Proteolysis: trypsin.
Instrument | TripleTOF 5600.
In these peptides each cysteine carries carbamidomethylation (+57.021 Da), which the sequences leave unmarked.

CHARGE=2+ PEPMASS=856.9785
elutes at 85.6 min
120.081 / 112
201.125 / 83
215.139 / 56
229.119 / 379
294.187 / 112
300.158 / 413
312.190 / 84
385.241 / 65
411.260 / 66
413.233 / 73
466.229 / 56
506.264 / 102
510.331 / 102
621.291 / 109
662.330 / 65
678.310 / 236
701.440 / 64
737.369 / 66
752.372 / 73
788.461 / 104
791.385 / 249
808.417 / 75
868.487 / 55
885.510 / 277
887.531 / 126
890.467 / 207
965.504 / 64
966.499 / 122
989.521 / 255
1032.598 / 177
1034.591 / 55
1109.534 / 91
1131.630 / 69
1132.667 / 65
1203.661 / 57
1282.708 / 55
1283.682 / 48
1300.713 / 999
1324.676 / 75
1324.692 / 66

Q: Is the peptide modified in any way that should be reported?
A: None.

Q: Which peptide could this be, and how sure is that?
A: DLALPTIVVIGDQSSGK
Estimated probability: 0.99
Other candidates: none

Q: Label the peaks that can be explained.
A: {"201.125": "a2", "215.139": "internal-TI", "229.119": "b2", "300.158": "b3", "312.190": "internal-LPT", "411.260": "internal-PTIV", "413.233": "b4", "506.264": "y5", "510.331": "internal-PTIVV", "621.291": "y6", "678.310": "y7", "791.385": "y8", "890.467": "y9", "989.521": "y10", "1203.661": "y12", "1282.708": "y13-H2O", "1283.682": "y13-NH3", "1300.713": "y13"}

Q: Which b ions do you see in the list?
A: b2, b3 and b4.

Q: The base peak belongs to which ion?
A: The ion at m/z 1300.713 is y13, corresponding to the last 13 residues (PTIVVIGDQSSGK), charge 1+.

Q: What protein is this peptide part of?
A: Myxovirus (influenza virus) resistance D (LOC109095153, A0A8C1LF56), residues 90 to 106 (not unique: other genes encoding it, 34).